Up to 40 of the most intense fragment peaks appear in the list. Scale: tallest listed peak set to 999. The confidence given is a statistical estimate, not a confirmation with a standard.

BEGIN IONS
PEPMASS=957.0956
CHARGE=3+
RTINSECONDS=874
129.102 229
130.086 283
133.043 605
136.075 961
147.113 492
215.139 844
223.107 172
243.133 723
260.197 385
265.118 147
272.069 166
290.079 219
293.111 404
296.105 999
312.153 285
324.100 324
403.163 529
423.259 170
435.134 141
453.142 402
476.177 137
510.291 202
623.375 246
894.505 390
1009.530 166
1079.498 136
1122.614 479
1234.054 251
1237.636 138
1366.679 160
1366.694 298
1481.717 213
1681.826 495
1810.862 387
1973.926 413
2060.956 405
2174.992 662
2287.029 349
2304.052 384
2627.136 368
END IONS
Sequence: IEC(cam)YENSYESLDEDLDRDLSYIK (confidence 99%)
Elemental formula: C123H185N29O48S | Intensity explained: 94% | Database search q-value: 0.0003
What each peak is: 147.113 [y1] | 260.197 [y2] | 423.259 [y3] | 510.291 [y4] | 623.375 [y5] | 894.505 [y7] | 1009.530 [y8] | 1122.614 [y9] | 1237.636 [y10] | 1366.679 [y11] | 1481.717 [y12] | 1681.826 [y14] | 1810.862 [y15] | 1973.926 [y16] | 2060.956 [y17] | 2174.992 [y18] | 2304.052 [y19] | 1234.054 [y20++] | 2627.136 [y21] | 243.133 [b2] | 403.163 [b3] | 129.102 [y1-H2O] | 130.086 [y1-NH3] | 1079.498 [y18-NH3++] | 2287.029 [y19-NH3] | 215.139 [a2] | 265.118 [int(YE-CO)] | 272.069 [int(EC(cam)-H2O)] | 290.079 [int(EC(cam))] | 293.111 [int(YE)] | 296.105 [int(C(cam)Y-CO)] | 324.100 [int(C(cam)Y)] | 435.134 [int(EC(cam)Y-H2O)] | 453.142 [int(EC(cam)Y)] | 133.043 [immonium C(cam)] | 136.075 [immonium Y]

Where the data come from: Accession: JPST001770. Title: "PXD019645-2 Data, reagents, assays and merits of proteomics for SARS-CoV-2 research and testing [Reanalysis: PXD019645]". Protease: trypsin. MS instrument: Orbitrap Fusion Lumos.